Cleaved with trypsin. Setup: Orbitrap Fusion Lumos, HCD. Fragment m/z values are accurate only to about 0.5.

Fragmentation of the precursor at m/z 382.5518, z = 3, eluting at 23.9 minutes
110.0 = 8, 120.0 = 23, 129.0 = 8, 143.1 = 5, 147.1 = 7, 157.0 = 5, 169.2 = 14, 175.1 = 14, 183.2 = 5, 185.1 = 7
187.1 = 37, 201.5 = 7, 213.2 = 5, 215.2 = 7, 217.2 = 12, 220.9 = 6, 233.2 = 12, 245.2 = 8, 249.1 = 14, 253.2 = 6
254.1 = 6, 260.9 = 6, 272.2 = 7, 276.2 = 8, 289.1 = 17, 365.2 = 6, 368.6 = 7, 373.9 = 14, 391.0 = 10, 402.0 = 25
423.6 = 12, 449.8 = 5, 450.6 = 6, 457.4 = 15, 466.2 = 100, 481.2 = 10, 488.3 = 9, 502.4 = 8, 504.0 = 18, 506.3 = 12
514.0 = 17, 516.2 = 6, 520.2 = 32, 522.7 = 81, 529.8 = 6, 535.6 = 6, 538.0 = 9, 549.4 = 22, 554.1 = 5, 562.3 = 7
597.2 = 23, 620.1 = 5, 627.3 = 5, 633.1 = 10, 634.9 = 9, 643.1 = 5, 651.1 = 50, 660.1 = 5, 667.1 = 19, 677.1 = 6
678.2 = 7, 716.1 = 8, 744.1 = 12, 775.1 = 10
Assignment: TIRPEFLNR
ID confidence: almost certain
Other contenders: none in contention
Modifications: none
Theoretical neutral mass: 1144.6353 Da
Matched intensity: 41%
Backbone bonds with an ion: 8 of 8
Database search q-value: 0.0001
Assigned peaks: 120.0 Imm-F, 157.0 y1-H2O, 175.1 y1, 187.1 a2, 215.2 b2, 289.1 y2, 402.0 y3, 466.2 y7²⁺, 522.7 y8²⁺, 597.2 b5, 678.2 y5, 744.1 b6, 775.1 y6